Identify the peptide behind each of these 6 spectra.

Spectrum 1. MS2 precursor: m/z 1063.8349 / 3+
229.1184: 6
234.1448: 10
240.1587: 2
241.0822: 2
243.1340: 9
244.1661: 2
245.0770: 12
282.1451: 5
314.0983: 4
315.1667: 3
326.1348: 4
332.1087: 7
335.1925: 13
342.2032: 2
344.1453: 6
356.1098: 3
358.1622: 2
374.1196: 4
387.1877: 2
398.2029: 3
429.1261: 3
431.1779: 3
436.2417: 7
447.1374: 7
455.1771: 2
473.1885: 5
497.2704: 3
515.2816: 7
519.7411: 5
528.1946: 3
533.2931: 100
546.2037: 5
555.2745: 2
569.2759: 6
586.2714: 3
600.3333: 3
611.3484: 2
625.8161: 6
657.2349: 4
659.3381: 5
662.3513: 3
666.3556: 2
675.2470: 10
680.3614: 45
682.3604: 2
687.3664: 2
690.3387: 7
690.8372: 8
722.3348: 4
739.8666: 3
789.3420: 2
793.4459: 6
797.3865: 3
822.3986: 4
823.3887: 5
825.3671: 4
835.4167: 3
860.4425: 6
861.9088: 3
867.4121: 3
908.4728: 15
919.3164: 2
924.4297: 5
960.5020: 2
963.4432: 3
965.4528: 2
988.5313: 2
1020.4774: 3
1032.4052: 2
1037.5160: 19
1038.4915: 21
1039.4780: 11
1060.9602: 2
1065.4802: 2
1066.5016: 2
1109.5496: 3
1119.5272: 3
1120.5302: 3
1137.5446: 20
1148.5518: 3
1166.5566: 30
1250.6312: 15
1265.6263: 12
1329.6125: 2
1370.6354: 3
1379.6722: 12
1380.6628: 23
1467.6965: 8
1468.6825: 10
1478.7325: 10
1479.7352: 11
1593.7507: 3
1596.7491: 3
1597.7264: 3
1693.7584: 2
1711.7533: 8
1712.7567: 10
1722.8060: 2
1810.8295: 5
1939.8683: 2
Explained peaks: y2 (234.1448); y3 (335.1925); y4 (436.2417); y5 (533.2931); y6 (680.3614); y7 (793.4459); y8 (908.4728); y9 (1037.5160); y10 (1166.5566); y11 (1265.6263); y12 (1380.6628); y12²⁺ (690.8372); y13 (1467.6965); y15 (1711.7533); y16 (1810.8295); y17 (1939.8683); b3 (315.1667); b6 (659.3381); b7 (822.3986); b9²⁺ (519.7411); b10 (1137.5446); b10²⁺ (569.2759); b11 (1250.6312); b11²⁺ (625.8161); b12 (1379.6722); b12²⁺ (690.3387); b13 (1478.7325); b13²⁺ (739.8666); b14 (1593.7507); b14²⁺ (797.3865); b15 (1722.8060); b15²⁺ (861.9088); y5-H2O (515.2816); y6-H2O (662.3513); y10-H2O (1148.5518); y15-H2O (1693.7584); b4-H2O (398.2029); b10-H2O (1119.5272); a10 (1109.5496); internal EV (229.1184); internal IE (243.1340); internal DE (245.0770); internal DES-H2O (314.0983); internal EVD-H2O (326.1348); internal DES (332.1087); internal EVI (342.2032); internal EVD (344.1453); internal EED-H2O (356.1098); internal VEE (358.1622); internal EED (374.1196); internal PTTS (387.1877); internal VDES (431.1779); internal DESD (447.1374); internal EVDE (473.1885); b10-H2O 13C (1120.5302); b13 13C (1479.7352); y15 13C (1712.7567)
Sequence: NVTTKN(deam)YSEVIEVDESDVEEDIFPTTSK
Reliability: 98%

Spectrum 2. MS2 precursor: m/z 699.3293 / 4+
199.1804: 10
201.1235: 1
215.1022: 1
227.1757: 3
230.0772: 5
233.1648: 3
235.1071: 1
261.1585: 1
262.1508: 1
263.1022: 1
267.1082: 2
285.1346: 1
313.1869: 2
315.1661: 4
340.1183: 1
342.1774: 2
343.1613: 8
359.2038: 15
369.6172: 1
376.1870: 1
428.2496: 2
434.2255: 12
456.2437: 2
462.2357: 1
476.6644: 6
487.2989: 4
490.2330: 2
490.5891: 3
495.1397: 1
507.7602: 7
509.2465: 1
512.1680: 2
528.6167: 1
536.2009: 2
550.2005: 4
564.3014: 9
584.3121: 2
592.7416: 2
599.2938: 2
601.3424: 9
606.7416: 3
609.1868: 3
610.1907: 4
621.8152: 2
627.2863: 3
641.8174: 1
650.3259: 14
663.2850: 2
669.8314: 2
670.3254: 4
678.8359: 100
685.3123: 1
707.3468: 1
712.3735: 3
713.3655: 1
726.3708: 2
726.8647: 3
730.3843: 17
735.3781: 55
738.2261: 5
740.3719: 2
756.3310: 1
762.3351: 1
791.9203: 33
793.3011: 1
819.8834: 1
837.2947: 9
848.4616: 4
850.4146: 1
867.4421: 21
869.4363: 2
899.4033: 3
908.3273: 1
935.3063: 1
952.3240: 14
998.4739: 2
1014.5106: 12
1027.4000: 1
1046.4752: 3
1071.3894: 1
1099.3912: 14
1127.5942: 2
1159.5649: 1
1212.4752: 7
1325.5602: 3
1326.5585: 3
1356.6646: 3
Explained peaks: y2 (262.1508); y3 (359.2038); y4 (487.2989); y5 (601.3424); y6 (730.3843); y7 (867.4421); y7²⁺ (434.2255); y8 (1014.5106); y8²⁺ (507.7602); y9 (1127.5942); y9²⁺ (564.3014); y10²⁺ (621.8152); y11²⁺ (650.3259); y12 (1356.6646); y12²⁺ (678.8359); y13²⁺ (735.3781); y13³⁺ (490.5891); y14²⁺ (791.9203); y15²⁺ (848.4616); b3 (313.1869); b4 (495.1397); b5 (609.1868); b6 (738.2261); b7 (837.2947); b8 (952.3240); b9 (1099.3912); b10 (1212.4752); b11 (1325.5602); y3-NH3 (342.1774); y5-NH3 (584.3121); y6-H2O (712.3735); y7-NH3 (850.4146); y11-NH3²⁺ (641.8174); y12-H2O²⁺ (669.8314); y12-NH3²⁺ (670.3254); y13-H2O²⁺ (726.3708); y13-NH3²⁺ (726.8647); a9 (1071.3894); internal IL-CO (199.1804); internal VD (215.1022); internal IL (227.1757); internal GGD (230.0772); internal FI-CO (233.1648); internal DF-CO (235.1071); internal FI (261.1585); internal DF (263.1022); internal HE (267.1082); internal FH (285.1346); internal NEV (343.1613); internal DFI (376.1870); internal HENK (509.2465); b11 13C (1326.5585)
Sequence: LAQENEVDFILLGGDLFHENKPSR, carrying an iron(III) ion in place of three protons (+52.911 Da) at an undetermined site
Reliability: 90%

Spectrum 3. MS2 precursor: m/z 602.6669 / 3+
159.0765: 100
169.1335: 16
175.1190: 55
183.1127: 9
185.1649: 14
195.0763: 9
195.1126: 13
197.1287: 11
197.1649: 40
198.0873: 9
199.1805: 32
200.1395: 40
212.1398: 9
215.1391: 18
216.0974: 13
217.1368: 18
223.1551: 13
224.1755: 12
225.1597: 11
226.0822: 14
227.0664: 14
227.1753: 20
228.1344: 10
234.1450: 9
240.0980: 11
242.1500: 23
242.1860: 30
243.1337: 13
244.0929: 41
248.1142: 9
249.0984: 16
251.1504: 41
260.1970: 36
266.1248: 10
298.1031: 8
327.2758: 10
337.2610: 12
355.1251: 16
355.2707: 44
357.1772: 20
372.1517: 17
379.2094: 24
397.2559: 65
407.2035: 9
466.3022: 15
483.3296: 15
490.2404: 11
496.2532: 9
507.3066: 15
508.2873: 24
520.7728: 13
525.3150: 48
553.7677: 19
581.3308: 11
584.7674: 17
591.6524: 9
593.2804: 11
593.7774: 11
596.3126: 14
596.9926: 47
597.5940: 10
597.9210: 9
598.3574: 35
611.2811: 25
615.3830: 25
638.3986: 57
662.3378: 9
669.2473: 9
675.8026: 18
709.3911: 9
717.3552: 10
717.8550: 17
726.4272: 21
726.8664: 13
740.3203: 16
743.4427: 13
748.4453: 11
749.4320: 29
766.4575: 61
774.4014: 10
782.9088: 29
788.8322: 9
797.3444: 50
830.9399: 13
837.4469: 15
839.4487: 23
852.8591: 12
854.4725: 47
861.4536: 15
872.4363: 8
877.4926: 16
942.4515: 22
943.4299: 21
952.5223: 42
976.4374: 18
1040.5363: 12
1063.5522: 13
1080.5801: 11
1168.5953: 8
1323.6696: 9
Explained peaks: y2 (260.1970); y3 (397.2559); y4 (525.3150); y5 (638.3986); y6 (766.4575); y7 (952.5223); y8 (1080.5801); y10 (1323.6696); y10²⁺ (662.3378); y12²⁺ (782.9088); y13²⁺ (839.4487); b2 (242.1860); b3 (355.2707); b4 (483.3296); b5 (598.3574); b7 (854.4725); b8 (1040.5363); b8²⁺ (520.7728); b9 (1168.5953); y4-H2O (507.3066); y4-NH3 (508.2873); y6-NH3 (749.4320); y8-NH3 (1063.5522); y9-NH3²⁺ (596.3126); y11-H2O²⁺ (717.3552); y11-NH3²⁺ (717.8550); y12-NH3²⁺ (774.4014); y13-NH3²⁺ (830.9399); b2-H2O (224.1755); b2-NH3 (225.1597); b3-H2O (337.2610); b3-H2O²⁺ (169.1335); b4-NH3 (466.3022); b5-NH3 (581.3308); b6-NH3 (709.3911); b7-NH3 (837.4469); a3 (327.2758); precursor-NH3³⁺ (596.9926); internal LI-CO (199.1805); internal QD-CO (216.0974); internal HL-CO (223.1551); internal LI (227.1753); internal IQ (242.1500); internal QD (244.0929); internal HL (251.1504); internal QH (266.1248); internal IQD (357.1772); internal QDQ (372.1517); internal IQH (379.2094)
Sequence: KLIQDQQE(cam)QIQHLK
Reliability: 90%

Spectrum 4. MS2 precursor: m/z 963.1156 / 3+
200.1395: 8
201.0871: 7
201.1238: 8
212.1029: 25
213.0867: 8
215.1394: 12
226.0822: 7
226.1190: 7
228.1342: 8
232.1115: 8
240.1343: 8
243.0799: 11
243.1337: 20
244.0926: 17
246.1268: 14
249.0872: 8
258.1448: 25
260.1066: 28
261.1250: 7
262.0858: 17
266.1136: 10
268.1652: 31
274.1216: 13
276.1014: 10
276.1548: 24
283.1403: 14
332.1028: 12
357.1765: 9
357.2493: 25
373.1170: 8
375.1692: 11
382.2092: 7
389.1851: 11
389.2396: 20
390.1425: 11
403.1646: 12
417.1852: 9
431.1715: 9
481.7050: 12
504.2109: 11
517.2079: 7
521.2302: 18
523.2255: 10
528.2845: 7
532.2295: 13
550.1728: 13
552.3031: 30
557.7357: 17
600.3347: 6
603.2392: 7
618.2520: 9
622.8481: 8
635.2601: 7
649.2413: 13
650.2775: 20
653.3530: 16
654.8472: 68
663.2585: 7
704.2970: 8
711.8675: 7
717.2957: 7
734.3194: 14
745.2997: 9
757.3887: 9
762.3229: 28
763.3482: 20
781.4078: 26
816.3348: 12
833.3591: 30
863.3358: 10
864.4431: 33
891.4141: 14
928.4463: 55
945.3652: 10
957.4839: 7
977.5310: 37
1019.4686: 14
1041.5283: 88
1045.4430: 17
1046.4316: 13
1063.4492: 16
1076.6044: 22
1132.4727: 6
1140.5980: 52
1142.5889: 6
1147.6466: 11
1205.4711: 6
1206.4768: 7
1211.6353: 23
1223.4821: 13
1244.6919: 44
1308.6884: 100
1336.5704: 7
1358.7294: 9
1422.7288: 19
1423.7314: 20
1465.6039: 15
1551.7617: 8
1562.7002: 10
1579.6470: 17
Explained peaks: y2 (276.1548); y3 (389.2396); y4 (552.3031); y5 (653.3530); y6 (781.4078); y7 (928.4463); y8 (1041.5283); y9 (1140.5980); y10 (1211.6353); y11 (1308.6884); y11²⁺ (654.8472); y12 (1422.7288); y12²⁺ (711.8675); y13 (1551.7617); b2 (260.1066); b4 (431.1715); b5 (649.2413); b6 (762.3229); b7 (833.3591); b9 (1063.4492); b10 (1223.4821); b11 (1336.5704); b12 (1465.6039); b13 (1579.6470); y2-H2O (258.1448); y7-CH4SO (864.4431); y8-CH4SO (977.5310); y9-CH4SO (1076.6044); y11-CH4SO (1244.6919); y11-CH4SO²⁺ (622.8481); y12-CH4SO (1358.7294); y17-NH3²⁺ (1019.4686); b6-NH3 (745.2997); b7-NH3 (816.3348); b9-H2O (1045.4430); b9-NH3 (1046.4316); b10-H2O (1205.4711); a2 (232.1115); internal AE (201.0871); internal NP (212.1029); internal LE-CO (215.1394); internal EN-H2O (226.0822); internal LE (243.1337); internal EN (244.0926); internal C(cam)L-CO (246.1268); internal IM(ox) (261.1250); internal TC(cam) (262.0858); internal PAV (268.1652); internal C(cam)L (274.1216); internal M(ox)Q (276.1014); internal NPA (283.1403); internal C(cam)GN (332.1028); internal LEN (357.1765); internal TC(cam)L (375.1692); internal NPAV (382.2092); internal IM(ox)Q (389.1851); internal GNW(diox) (390.1425); internal C(cam)LE (403.1646); internal ETC(cam)L (504.2109); internal C(cam)LEN (517.2079); internal PAVIM(ox) (528.2845); internal C(cam)GNW(diox) (550.1728); b10-H2O 13C (1206.4768); y12 13C (1423.7314)
Sequence: VC(cam)GNW(diox)LAETC(cam)LENPAVIM(ox)QTYLEK
Reliability: 90%

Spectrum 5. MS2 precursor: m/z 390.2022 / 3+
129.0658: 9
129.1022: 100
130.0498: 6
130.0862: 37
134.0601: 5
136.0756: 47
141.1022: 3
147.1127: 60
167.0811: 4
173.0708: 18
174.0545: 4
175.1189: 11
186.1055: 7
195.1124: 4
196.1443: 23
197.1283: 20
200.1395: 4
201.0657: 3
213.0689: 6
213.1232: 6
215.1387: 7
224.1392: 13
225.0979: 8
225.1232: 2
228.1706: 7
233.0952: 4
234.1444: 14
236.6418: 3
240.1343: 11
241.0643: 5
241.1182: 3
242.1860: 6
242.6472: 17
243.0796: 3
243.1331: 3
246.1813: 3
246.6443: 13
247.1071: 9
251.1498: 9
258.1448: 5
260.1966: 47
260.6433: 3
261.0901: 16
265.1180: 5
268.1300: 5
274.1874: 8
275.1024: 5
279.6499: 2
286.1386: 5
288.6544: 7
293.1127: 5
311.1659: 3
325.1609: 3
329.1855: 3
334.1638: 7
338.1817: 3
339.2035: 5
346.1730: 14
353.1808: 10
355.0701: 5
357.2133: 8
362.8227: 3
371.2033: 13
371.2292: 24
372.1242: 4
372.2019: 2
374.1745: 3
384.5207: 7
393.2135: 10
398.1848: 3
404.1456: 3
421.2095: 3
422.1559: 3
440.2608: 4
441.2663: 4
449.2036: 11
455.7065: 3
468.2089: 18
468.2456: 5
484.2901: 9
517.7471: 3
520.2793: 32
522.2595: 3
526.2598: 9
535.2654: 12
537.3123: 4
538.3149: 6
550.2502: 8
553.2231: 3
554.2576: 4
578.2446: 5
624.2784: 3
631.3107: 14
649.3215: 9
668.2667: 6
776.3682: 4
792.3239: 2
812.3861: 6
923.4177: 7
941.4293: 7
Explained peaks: y1 (147.1127); y2 (260.1966); y6 (812.3861); y7 (941.4293); y8²⁺ (535.2654); b2 (228.1706); b3 (357.2133); b4 (520.2793); b4²⁺ (260.6433); b5 (649.3215); b5²⁺ (325.1609); y1-H2O (129.1022); y1-NH3 (130.0862); y2-H2O (242.1860); y3-H2O (371.2292); y6-NH3²⁺ (398.1848); y7-H2O (923.4177); y8-H2O²⁺ (526.2598); b3-H2O (339.2035); b5-H2O (631.3107); internal MEL (374.1745); internal EYQ(deam)-H2O (404.1456); internal KEY (421.2095); internal EYQ(deam) (422.1559); internal KEYQ(deam) (550.2502); Y immonium (136.0756)
Sequence: VKEYQ(deam)MELK
Reliability: 99%

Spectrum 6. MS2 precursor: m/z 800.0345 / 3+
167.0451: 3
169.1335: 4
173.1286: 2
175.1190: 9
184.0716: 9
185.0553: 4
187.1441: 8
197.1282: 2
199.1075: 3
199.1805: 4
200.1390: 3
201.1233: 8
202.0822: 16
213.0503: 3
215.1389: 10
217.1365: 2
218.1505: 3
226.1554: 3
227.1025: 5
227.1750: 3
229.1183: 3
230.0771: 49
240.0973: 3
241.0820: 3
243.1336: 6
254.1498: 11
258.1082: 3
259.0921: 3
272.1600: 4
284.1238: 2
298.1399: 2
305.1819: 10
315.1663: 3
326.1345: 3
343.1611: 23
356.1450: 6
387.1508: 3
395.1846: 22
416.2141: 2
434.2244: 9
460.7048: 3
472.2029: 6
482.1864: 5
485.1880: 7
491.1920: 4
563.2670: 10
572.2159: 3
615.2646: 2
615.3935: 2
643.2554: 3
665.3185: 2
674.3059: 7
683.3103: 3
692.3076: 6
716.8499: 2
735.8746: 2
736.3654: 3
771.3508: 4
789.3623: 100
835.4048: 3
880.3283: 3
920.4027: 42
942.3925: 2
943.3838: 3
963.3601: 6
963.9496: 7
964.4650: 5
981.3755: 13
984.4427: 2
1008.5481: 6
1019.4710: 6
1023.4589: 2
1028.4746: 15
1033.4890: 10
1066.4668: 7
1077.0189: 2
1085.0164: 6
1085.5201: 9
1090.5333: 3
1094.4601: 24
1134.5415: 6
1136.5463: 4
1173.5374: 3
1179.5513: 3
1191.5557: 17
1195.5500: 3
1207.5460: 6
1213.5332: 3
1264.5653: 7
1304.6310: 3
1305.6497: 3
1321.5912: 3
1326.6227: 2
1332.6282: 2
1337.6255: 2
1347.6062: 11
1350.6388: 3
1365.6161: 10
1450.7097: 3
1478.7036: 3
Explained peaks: y2 (218.1505); y3 (305.1819); y4 (434.2244); y5 (563.2670); y6 (692.3076); y7 (789.3623); y7²⁺ (395.1846); y8 (920.4027); y8²⁺ (460.7048); y9 (1033.4890); y10 (1134.5415); y11 (1191.5557); y12 (1304.6310); y15²⁺ (835.4048); y17²⁺ (963.9496); y18²⁺ (1028.4746); y19²⁺ (1085.0164); b2 (230.0771); b3 (343.1611); b4 (472.2029); b7 (880.3283); b8 (981.3755); b9 (1094.4601); b10 (1207.5460); b11 (1264.5653); b12 (1365.6161); b13 (1478.7036); y2-H2O (200.1390); y2-NH3 (201.1233); y4-H2O (416.2141); y7-H2O (771.3508); y11-H2O (1173.5374); y18-H2O²⁺ (1019.4710); b2-NH3 (213.0503); b3-NH3 (326.1345); b8-H2O (963.3601); b12-H2O (1347.6062); a2 (202.0822); a3 (315.1663); a9 (1066.4668); a10 (1179.5513); a12 (1337.6255); a13 (1450.7097); internal TL-CO (187.1441); internal TL-H2O (197.1282); internal PE-CO (199.1075); internal LL-CO (199.1805); internal TL (215.1389); internal PE (227.1025); internal LL (227.1750); internal DI (229.1183); internal EQ-H2O (240.0973); internal EE-H2O (241.0820); internal IE (243.1336); internal LGT-H2O (254.1498); internal EQ (258.1082); internal EE (259.0921); internal LGT (272.1600); internal PEE (356.1450); internal EEQ (387.1508); internal PEEE (485.1880); internal PEEES (572.2159); internal PEEESA (643.2554); y19²⁺ 13C (1085.5201)
Sequence: NDIEEQETLLGTIMPEEESAK plus a sodium ion in place of a proton (+21.982 Da), site not determined
Reliability: 90%

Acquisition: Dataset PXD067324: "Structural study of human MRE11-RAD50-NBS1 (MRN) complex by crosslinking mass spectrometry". The material is from Homo sapiens. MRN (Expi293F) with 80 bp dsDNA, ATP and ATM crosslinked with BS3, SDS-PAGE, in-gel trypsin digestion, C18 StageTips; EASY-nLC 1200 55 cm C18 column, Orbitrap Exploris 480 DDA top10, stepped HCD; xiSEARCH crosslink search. Proteolysis: trypsin. The peptides were measured on Orbitrap Exploris 480. Peaks come from MaxQuant's processed lists, in which most multiply charged fragments are given as 1+.